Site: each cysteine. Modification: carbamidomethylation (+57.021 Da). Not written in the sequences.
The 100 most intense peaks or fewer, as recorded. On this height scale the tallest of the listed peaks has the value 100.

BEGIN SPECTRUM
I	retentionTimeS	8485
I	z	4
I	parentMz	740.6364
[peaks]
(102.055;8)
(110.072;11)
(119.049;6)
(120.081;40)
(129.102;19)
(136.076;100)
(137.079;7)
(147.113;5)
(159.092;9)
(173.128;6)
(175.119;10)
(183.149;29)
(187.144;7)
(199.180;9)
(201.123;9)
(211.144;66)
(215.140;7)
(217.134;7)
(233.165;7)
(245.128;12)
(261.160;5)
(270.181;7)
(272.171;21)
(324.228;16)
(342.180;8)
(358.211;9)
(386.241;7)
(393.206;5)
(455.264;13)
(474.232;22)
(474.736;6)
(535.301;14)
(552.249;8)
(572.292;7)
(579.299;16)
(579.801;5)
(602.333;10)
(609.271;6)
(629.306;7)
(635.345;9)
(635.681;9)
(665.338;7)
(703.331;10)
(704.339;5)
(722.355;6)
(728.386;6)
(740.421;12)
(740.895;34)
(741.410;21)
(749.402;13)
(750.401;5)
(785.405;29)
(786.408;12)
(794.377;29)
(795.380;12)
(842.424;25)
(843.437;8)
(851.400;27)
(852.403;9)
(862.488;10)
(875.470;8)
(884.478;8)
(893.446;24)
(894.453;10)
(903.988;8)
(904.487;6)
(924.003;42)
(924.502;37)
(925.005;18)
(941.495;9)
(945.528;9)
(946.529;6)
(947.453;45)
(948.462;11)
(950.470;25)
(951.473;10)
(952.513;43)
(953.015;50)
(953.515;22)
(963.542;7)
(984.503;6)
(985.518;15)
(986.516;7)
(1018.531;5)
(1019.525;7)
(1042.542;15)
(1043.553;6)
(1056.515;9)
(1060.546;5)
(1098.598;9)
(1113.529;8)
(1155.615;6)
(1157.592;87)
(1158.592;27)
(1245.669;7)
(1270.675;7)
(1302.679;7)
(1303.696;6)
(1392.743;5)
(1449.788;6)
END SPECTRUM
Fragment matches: no assignments
Peptide call: not identified

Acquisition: Origin (species): Mus musculus. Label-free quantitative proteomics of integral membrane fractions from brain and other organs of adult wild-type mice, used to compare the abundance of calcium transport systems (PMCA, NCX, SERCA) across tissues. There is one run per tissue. Sample details: genotype: wild type; material: lung; extract: integral membrane fraction (carbonate-extracted); time: adult. The digestion used trypsin.